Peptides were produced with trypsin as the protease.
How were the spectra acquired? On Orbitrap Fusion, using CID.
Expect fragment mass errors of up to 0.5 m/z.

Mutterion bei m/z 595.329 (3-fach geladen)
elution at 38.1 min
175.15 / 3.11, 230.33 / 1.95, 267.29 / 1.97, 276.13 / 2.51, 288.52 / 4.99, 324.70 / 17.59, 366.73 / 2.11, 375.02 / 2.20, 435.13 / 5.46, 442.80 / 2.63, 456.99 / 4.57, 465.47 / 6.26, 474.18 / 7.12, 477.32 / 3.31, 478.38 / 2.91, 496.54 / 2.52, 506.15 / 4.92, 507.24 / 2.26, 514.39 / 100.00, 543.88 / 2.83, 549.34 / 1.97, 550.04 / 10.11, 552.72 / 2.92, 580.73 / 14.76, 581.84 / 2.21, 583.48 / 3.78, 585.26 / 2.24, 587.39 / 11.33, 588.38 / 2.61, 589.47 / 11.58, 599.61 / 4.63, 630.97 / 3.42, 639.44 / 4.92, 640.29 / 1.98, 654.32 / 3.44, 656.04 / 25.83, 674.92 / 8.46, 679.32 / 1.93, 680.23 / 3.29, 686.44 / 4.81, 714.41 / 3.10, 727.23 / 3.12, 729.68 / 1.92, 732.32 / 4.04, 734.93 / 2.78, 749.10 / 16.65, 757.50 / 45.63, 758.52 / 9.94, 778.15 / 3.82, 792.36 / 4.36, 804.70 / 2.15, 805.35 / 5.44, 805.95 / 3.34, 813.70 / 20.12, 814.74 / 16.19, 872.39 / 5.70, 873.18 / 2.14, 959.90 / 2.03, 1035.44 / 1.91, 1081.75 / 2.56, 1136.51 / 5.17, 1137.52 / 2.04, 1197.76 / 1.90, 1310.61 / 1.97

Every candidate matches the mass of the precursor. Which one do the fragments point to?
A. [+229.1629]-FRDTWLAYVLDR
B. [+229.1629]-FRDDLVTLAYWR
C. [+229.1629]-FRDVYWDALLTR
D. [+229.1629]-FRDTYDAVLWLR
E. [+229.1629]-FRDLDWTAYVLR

The answer is D.

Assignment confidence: 99%
What each peak is:
y1 175.15
b3^2 324.70
y3 474.18
b6^2 514.39
b7^2 550.04
y4 587.39
y4 13C 588.38
parent-18^3 589.47
b9^2 656.04
y5 686.44
b4-17 732.32
b10^2 749.10
y6 757.50
y6 13C 758.52
b11^2 805.35
y7 872.39
y8 1035.44
y9 1136.51
y9 13C 1137.52
b9 1310.61